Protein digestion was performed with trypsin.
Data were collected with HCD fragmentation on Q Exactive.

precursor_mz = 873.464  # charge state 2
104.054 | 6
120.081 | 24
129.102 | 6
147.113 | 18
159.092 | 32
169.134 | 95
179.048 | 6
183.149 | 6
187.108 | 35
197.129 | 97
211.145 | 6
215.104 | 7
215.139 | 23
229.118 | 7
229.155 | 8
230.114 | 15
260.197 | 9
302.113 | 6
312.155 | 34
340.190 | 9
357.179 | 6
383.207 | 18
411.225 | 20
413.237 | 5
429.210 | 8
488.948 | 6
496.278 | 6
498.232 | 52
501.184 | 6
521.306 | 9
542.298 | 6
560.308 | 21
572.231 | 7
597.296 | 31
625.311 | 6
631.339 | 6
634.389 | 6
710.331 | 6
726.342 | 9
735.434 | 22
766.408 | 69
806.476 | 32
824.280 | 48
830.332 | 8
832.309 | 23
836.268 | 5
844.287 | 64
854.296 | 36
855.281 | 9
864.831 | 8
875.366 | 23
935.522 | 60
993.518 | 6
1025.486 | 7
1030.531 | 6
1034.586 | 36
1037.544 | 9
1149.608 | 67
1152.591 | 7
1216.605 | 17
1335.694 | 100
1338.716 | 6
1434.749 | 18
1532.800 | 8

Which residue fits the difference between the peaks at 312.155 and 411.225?
Taking the difference yields 99.070, in agreement with valine (V), residue mass 99.068.

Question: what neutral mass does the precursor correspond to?
Neutral mass: 1744.913 Da; formula: (m/z − 1.00728) × 2.

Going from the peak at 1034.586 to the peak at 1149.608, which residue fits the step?
The match is aspartate (D): gap 115.022, residue mass 115.027.

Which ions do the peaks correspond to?
147.113: y1, 260.197: y2, 521.306: y4, 634.389: y5, 735.434: y6, 806.476: y7, 935.522: y8, 1034.586: y9, 1149.608: y10, 1335.694: y11, 1434.749: y12, 766.408: y13++, 215.104: b2, 312.155: b3, 411.225: b4, 597.296: b5, 129.102: y1-H2O, 187.108: a2, 169.134: int. VP-CO, 197.129: int. VP, 215.139: int. TL, 229.118: int. VE, 302.113: int. WD, 383.207: int. PVW, 498.232: int. PVWD, 726.342: int. PVWDVE, 120.081: imm. F, 159.092: imm. W

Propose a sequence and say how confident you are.
DVPVWDVEATLNFLK 99%

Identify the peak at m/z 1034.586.
m/z 1034.586 represents y9, namely the last 9 residues (VEATLNFLK), charge 1+.

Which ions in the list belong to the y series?
y1, y2, y4, y5, y6, y7, y8, y9, y10, y11, y12 and y13.

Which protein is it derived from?
Sulfhydryl oxidase 1 (QSOX1, O00391), residues 518 to 532.

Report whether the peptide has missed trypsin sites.
Count: 0.